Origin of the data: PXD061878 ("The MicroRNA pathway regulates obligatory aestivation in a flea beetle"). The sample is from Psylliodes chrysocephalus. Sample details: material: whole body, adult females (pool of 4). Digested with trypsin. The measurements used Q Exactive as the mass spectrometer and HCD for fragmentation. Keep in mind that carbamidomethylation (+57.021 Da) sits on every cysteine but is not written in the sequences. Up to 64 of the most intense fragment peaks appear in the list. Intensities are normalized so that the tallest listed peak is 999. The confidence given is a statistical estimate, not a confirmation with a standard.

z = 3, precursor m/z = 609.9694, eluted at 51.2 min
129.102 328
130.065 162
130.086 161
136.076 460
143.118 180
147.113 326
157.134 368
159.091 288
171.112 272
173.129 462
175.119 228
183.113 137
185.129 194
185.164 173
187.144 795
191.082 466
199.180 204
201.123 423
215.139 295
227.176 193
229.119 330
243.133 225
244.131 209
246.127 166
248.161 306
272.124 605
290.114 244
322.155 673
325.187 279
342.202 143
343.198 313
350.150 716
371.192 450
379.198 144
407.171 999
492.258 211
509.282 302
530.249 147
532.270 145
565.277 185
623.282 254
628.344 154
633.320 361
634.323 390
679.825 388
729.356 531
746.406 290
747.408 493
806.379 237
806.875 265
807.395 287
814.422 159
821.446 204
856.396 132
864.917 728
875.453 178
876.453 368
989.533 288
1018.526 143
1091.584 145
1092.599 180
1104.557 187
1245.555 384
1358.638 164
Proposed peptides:
- VN(+0.98)GVVIGEHEVEWMTK (confidence 0.99)
Calculated monoisotopic mass: 1826.8873 Da | Bonds covered: 11 of 15 | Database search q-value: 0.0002 | Species: Psylliodes chrysocephalus | Residues whose order the peaks leave open: G7-E8, H9-E12
Interpreted peaks:
864.917	y15^2+
272.124	b3
729.356	y12^2+
371.192	b4
679.825	y11^2+
1245.555	y10
129.102	y1-18
147.113	y1
343.198	a4
248.161	y2
159.091	immonium W
807.395	y14^2+
623.282	y10^2+
244.131	a3
565.277	y4
1358.638	y11
130.086	y1-17
530.249	y8^2+
379.198	y3
856.396	y15-17^2+